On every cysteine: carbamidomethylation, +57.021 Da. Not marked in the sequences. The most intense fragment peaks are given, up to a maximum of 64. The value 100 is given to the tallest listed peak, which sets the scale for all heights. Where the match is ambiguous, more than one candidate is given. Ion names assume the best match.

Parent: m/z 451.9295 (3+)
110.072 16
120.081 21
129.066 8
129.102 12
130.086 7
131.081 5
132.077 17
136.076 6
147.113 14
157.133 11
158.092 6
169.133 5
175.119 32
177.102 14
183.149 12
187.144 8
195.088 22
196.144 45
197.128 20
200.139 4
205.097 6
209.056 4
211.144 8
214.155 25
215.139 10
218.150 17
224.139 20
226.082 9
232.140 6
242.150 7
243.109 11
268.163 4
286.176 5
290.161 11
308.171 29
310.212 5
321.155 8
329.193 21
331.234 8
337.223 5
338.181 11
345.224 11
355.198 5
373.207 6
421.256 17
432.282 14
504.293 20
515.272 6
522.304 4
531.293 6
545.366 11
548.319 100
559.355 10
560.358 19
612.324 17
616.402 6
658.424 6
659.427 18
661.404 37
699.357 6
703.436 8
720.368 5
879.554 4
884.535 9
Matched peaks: [(147.113, "y1 +K"), (218.150, "y2 +A"), (331.234, "y3 +L"), (432.282, "y4 +T"), (545.366, "y5 +L"), (616.402, "y6 +A"), (703.436, "y7 +S"), (195.088, "b2 +HG"), (308.171, "b3 +I"), (421.256, "b4 +L"), (522.304, "b5 +T"), (129.102, "y1-H2O"), (130.086, "y1-NH3"), (200.139, "y2-H2O"), (290.161, "b3-H2O"), (504.293, "b5-H2O"), (720.368, "b7-H2O"), (268.163, "internal-ALT-H2O"), (286.176, "internal-ALT"), (373.207, "internal-SALT"), (110.072, "Imm-H")]
Assignment: HGILTESALTLAK [0.99]
Modifications: none
Monoisotopic mass: 1352.7664 Da
Matched intensity: 28%
Bond coverage: 11 of 12
From protein: SFRICE_002773 (SFRICE_002773, A0A2H1W8P6)
Protein's organism: Spodoptera frugiperda
Stretches of unproven order: H1-G2

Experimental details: Organisms in this study: Spodoptera frugiperda and Trichoplusia ni. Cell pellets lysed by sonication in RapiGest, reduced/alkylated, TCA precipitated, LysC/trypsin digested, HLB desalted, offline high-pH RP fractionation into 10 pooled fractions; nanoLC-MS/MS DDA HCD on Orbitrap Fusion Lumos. Sample conditions: strain: Sf21; material: cells; extract: tryptic peptides, high pH reversed-phase prefractionated; method: MaxQuant Andromeda peak list, HCD FTMS. Proteolytic enzyme: trypsin. Where isotope peaks gave a fragment's charge, it was converted to its singly charged m/z.